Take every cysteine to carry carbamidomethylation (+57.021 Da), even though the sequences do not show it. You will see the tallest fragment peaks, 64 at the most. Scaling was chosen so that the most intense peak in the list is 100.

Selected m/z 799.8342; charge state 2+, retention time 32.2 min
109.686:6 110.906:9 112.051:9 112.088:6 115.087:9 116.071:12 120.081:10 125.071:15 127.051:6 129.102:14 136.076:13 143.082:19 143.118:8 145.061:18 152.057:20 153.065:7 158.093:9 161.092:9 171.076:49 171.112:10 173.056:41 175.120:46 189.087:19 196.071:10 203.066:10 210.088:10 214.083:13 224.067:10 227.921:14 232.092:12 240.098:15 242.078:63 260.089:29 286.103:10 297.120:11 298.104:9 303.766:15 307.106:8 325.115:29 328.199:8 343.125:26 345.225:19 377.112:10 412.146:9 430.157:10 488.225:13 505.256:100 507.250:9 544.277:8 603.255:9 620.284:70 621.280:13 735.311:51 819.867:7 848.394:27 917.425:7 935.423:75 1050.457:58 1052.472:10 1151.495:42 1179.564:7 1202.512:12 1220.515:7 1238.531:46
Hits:
1. DGSTSTDSLDDCGLR 99%
Modifications: only the fixed ones
Error: +0.8 ppm
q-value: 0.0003
Organism: Drosophila melanogaster
Precursor neutral mass: 1597.654 Da
Ions assigned:
- 175.12: y1
- 345.23: y3
- 505.26: y4
- 620.28: y5
- 735.31: y6
- 848.39: y7
- 935.42: y8
- 1050.46: y9
- 1151.50: y10
- 1238.53: y11
- 173.06: b2
- 260.09: b3
- 158.09: y1-NH3
- 328.20: y3-NH3
- 488.23: y4-NH3
- 603.26: y5-NH3
- 917.43: y8-H2O
- 1220.52: y11-H2O
- 242.08: b3-H2O
- 343.13: b4-H2O
- 430.16: b5-H2O
- 145.06: a2
- 232.09: a3
- 143.12: internal-GL-CO
- 161.09: internal-ST-CO
- 171.08: internal-ST-H2O
- 171.11: internal-GL
- 189.09: internal-ST
- 203.07: internal-DS
- 112.09: imm(R-NH3)

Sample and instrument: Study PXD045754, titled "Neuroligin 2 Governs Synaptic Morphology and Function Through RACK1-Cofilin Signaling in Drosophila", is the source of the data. Sample organism: Drosophila melanogaster. Sample details: extract: affinity pull-down. The digesting enzyme was trypsin. Instrument = Q Exactive; fragmentation = HCD.